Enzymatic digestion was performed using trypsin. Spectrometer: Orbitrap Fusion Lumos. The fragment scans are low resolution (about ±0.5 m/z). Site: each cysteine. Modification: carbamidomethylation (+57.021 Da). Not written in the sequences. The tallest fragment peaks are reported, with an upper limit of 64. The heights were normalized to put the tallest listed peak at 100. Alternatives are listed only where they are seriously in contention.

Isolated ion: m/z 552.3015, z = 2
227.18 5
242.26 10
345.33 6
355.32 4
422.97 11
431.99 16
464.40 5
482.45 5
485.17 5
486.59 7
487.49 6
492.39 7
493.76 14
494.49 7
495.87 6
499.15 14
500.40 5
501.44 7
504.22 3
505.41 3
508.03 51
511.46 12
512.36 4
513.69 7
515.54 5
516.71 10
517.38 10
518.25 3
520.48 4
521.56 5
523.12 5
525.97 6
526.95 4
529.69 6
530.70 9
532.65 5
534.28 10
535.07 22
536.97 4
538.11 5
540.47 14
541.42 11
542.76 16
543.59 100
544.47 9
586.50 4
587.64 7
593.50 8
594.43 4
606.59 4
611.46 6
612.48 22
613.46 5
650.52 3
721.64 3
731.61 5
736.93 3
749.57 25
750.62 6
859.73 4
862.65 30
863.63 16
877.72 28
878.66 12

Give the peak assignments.
precursor-H2O^2+ at 543.59; b10^2+ at 508.03; y9 at 862.65; b9 at 877.72; y8 at 749.57; y7 at 612.48; y9^2+ at 431.99; y9 iso1 at 863.63; y6 at 511.46; b9 iso1 at 878.66; y9-H2O^2+ at 422.97; b2 at 242.26; b5 at 593.50; b4 at 492.39; y8-H2O at 731.61; y7 iso1 at 613.46; a4 at 464.40; y6 iso1 at 512.36; b9-H2O at 859.73; b3 at 355.32; b6 at 650.52; b7 at 721.64

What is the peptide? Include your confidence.
LQLHTGAGVHA - 0.99

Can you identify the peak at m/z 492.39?
m/z 492.39 corresponds to b4, i.e. the first 4 residues (LQLH), charge 1+.

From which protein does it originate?
Thioredoxin domain-containing protein (SELMODRAFT_88131, D8RAB9), residues 107 to 117; number of other genes with the same peptide: 1.

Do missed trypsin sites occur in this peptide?
Missed cleavages: none.